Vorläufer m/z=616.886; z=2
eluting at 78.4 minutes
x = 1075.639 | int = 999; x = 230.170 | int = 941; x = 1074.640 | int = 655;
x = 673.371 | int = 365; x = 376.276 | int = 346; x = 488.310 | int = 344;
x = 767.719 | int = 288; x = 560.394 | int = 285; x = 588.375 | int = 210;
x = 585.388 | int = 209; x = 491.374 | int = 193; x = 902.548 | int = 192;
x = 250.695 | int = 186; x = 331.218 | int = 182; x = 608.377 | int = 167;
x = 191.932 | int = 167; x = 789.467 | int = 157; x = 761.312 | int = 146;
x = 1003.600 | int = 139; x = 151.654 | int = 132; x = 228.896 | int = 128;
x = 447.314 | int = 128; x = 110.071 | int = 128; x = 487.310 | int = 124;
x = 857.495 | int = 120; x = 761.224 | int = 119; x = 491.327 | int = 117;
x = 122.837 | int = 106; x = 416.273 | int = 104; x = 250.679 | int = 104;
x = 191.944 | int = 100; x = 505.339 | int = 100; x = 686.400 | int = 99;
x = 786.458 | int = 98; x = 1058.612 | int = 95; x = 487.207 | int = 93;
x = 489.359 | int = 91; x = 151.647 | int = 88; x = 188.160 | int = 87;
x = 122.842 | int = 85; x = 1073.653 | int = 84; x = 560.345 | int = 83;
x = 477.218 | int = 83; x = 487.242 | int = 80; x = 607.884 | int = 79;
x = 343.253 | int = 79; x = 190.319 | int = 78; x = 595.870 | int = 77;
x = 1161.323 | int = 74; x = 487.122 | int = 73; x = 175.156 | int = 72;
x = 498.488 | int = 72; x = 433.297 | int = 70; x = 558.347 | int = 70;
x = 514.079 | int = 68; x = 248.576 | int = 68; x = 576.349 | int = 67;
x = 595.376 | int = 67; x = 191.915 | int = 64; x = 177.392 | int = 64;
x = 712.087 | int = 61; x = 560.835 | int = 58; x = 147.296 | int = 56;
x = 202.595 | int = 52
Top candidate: (+229.16)-TLNDLAK(+229.16) (99%)
PTMs: a TMT 6/10/11-plex tag on the N-terminus and a TMT 6/10/11-plex tag on K7; Chemical formula: C49[13C]8H99N11[15N]2O16; Calculated monoisotopic mass: 1231.7542 Da; Intensity explained: 31%; Bond coverage: 6 of 6; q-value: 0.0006; Measured neutral mass: 1231.757 Da; Order not fixed by the main ion series: none
Annotated peaks: whole tag at 230.17, b1 at 331.22, y1 at 376.28, y2 at 447.31, b3 at 558.35, y3 at 560.39, parent-H2O^2 at 607.88, parent-NH3^2 at 608.38, b4 at 673.37, b5 at 786.46, y5 at 789.47, b6 at 857.50, y6 at 902.55

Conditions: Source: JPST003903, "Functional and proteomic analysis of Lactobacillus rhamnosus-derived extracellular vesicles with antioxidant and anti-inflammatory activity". The specimen is from Lacticaseibacillus rhamnosus. Sample details: strain: BS-Pro-8 (KCTC 15876BP); material: bacterial vesicles (extracellular vesicles and cell-derived vesicles, pooled); method: TMT 6-plex, nano-LC C18, Orbitrap Exploris 480; tmt channels: extracellular vesicles and cell-derived vesicles. The digesting enzyme was trypsin. Fragmentation type: HCD.